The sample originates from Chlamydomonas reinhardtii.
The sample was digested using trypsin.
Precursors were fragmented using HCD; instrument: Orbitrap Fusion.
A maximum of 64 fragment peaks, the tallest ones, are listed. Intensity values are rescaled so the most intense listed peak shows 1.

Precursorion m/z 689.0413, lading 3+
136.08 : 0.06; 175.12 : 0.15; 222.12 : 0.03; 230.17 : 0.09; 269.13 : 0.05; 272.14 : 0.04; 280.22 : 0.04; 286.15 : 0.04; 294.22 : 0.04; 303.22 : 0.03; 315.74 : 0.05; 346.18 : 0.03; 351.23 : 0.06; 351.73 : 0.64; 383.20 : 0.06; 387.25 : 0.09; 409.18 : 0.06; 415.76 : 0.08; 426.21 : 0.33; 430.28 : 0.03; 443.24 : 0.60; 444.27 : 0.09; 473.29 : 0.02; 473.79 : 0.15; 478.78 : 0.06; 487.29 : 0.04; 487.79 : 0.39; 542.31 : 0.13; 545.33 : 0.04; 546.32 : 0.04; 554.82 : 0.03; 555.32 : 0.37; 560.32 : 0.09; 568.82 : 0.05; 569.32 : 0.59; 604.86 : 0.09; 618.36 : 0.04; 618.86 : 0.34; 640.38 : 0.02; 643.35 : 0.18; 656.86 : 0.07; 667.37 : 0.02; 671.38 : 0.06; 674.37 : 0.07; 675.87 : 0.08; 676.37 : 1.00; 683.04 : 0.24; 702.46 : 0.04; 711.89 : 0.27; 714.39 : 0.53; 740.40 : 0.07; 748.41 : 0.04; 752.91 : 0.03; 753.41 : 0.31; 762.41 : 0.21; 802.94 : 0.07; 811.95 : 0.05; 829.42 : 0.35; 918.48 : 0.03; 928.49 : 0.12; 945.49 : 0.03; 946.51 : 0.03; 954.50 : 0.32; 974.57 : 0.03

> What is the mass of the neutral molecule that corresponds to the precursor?
(m/z − 1.00728) × 3 = 2064.102 Da.

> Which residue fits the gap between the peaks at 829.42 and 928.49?
Gap of 99.07 observed, consistent with residue mass 99.07 for valine (V).

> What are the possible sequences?
[TMT6plex]-K[TMT6plex]DAGGSYVDATVPGNR
Estimated probability: 0.99
Next best: none found

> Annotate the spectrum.
Y immonium 136.08; y1+ 175.12; y4++ 222.12; whole tag 230.17; int(PGN) 269.13; y2-NH3+ 272.14; b1++ 294.22; y3+ 346.18; b2++ 351.73; b3++ 387.25; b4++ 415.76; y4-NH3+ 426.21; y4+ 443.24; b5++ 444.27; b6-H2O++ 478.78; b6++ 487.79; y5+ 542.31; b7-H2O++ 560.32; b7++ 569.32; b8++ 618.86; y6+ 643.35; b9-H2O++ 667.37; b9++ 676.37; prec-H2O+++ 683.04; b2+ 702.46; b10++ 711.89; y7+ 714.39; b11-H2O++ 753.41; b11++ 762.41; b12-H2O++ 802.94; b12++ 811.95; y8+ 829.42; y9+ 928.49; b6+ 974.57

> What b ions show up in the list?
b1, b2, b3, b4, b5, b6, b7, b8, b9, b10, b11 and b12.